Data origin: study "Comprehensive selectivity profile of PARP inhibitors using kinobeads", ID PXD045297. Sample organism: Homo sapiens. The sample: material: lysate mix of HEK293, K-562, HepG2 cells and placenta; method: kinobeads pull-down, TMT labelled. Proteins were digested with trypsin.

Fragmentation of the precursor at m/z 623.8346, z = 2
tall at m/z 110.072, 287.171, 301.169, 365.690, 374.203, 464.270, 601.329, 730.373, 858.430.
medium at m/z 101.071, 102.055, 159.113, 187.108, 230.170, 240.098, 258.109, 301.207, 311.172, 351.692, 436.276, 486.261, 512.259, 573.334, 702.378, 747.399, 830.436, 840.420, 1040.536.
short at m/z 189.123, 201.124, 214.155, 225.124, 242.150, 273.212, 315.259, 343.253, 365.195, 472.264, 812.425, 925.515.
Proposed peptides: {"(+229.16)-AYHEQLSVA": "99%"}
PTMs: a TMT 6/10/11-plex tag on the N-terminus
Elemental formula: C53[13C]4H88N13[15N]O17
Precursor error: -0.8 ppm
Explained intensity: 77%
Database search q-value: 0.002
Observed mass: 1245.655 Da
Order not shown by the fragments: V8-A9
Assignments:
m/z 101.071: imm(Q)
m/z 102.055: imm(E)
m/z 110.072: imm(H)
m/z 159.113: internal-SV-CO
m/z 187.108: internal-SV
m/z 189.123: y2
m/z 201.124: internal-LS
m/z 214.155: internal-QL-CO
m/z 230.170: tag ion
m/z 240.098: internal-EQ-H2O
m/z 242.150: internal-QL
m/z 258.109: internal-EQ
m/z 273.212: a1
m/z 301.207: b1
m/z 365.690: b4++
m/z 436.276: a2
m/z 464.270: b2
m/z 486.261: b6++
m/z 573.334: a3
m/z 601.329: b3
m/z 702.378: a4
m/z 730.373: b4
m/z 830.436: a5
m/z 840.420: b5-H2O
m/z 858.430: b5
m/z 1040.536: b7-H2O